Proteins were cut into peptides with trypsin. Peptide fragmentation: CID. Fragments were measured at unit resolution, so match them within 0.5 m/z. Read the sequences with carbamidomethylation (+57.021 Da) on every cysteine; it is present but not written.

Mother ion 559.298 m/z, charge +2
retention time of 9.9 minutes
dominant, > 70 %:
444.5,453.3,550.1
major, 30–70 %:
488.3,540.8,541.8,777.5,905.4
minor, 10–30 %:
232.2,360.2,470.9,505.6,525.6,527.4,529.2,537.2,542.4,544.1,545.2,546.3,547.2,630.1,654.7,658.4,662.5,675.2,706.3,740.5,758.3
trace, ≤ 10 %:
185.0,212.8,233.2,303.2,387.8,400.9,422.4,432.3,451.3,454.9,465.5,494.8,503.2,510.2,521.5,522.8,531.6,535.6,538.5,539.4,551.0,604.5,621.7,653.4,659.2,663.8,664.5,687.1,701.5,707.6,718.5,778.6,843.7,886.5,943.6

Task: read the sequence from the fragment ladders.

The neutral mass calculated from the precursor m/z 559.298 and charge 2+ is 1116.581 Da.

y series | from C-terminus | start H2O + H+ (19.018):
y2 232.2: +213.2 = possibly G + R, or N + V (order not shown)
y3 360.2: +128.0 = K/Q
y4 488.3: +128.1 = K/Q
y6 706.3: +218.0 = possibly A + F, or A + M(+15.99), or M + S (order not shown)
y7 777.5: +71.2 = A
y8 905.4: +127.9 = K/Q
Going from the last y ion to the whole peptide (MH+): 212.2 = possibly D + P, or L/I + V (order not shown)

Series: b; read from: N-terminus; start: a proton (1.007):
b(n) 758.3: +757.3 = an unread stretch
b(n) 886.5: +128.2 = K/Q
b(n) 943.6: +57.1 = G
Step from the final b ion to the whole peptide (MH+ - H2O): 156.0 = R

So far the sequence reads {212.2}(K/Q)A{218.0}(K/Q)(K/Q)GR, with masses in place of the unread parts.

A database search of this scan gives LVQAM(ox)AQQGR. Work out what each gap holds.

The gap of 212.2 is LV, calculated 212.152.
The gap of 218.0 is M(ox)A, calculated 218.073.
The peptide's calculated mass is 1116.571 Da.

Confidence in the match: 0.99
Assigned peaks: y8 2+ (453.3), precursor-H2O 2+ (550.1), y7 (777.5), y4 (488.3), y8 (905.4), b7 (758.3), y3 (360.2), y6 (706.3), y2 (232.2), b7-H2O (740.5), a2 (185.0), y7 isotope (778.6), b8 (886.5), b9 (943.6)